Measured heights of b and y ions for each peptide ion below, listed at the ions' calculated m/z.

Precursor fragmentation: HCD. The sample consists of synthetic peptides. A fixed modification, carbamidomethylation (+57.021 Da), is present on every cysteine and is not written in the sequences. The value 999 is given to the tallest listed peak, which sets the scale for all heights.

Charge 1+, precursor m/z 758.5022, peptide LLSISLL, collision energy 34
132.1019 <16> (y1)
227.1754 <666> (b2)
245.1860 <159> (y2)
314.2074 <999> (b3)
332.2180 <127> (y3)
427.2915 <143> (b4)
445.3021 <48> (y4)
514.3235 <254> (b5)
627.4076 <48> (b6)

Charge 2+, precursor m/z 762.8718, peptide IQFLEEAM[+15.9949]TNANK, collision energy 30
147.1128 <40> (y1)
242.1499 <999> (b2)
261.1557 <160> (y2)
332.1928 <70> (y3)
389.2183 <470> (b3)
446.2358 <90> (y4)
502.3024 <40> (b4)
547.2834 <140> (y5)
631.3450 <20> (b5)
642.3005 <30> (y11^2)
694.3188 <110> (y6)
706.3297 <20> (y12^2)
765.3560 <220> (y7)
831.4247 <40> (b7)
894.3986 <270> (y8)
1023.4412 <490> (y9)
1136.5253 <320> (y10)
1283.5936 <639> (y11)

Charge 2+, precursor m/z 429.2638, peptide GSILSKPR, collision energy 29
145.0608 <50> (b2)
175.1190 <100> (y1)
244.1530 <30> (y4^2)
258.1448 <180> (b3)
272.1717 <140> (y2)
300.6950 <240> (y5^2)
357.2371 <140> (y6^2)
400.2667 <130> (y3)
400.7531 <60> (y7^2)
487.2987 <999> (y4)
600.3828 <909> (y5)
713.4669 <110> (y6)